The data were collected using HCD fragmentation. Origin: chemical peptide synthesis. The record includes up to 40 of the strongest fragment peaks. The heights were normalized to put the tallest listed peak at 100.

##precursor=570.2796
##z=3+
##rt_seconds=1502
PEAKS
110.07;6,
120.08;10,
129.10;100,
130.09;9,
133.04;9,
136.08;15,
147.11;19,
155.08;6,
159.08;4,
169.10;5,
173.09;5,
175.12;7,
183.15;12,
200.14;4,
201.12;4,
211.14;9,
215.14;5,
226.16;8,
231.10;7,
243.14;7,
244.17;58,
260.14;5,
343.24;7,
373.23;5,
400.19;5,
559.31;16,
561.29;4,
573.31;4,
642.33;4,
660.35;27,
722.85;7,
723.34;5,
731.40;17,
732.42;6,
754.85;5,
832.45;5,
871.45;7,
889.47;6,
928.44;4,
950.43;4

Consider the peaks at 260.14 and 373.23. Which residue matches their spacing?
The interval measures 113.09 and matches leucine or isoleucine (L/I), residue mass 113.08.

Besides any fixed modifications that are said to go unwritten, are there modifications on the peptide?
Yes, this peptide has carbamidomethylation on C7.

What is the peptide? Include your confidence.
MKLEASC(+57.02)GTATSEVPK
Estimated confidence: confident

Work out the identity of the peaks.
[(129.10, "y1-H2O"), (130.09, "y1-NH3"), (133.04, "immonium C(cam)"), (147.11, "y1"), (155.08, "internal TA-H2O"), (159.08, "internal AS"), (173.09, "internal TA"), (215.14, "internal LE-CO"), (226.16, "y2-H2O"), (243.14, "internal LE"), (244.17, "y2"), (260.14, "b2"), (343.24, "y3"), (373.23, "b3"), (559.31, "y5"), (573.31, "b5"), (642.33, "b6-H2O"), (660.35, "y6"), (731.40, "y7"), (832.45, "y8"), (871.45, "y9-H2O"), (889.47, "y9")]

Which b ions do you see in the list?
b2, b3 and b5.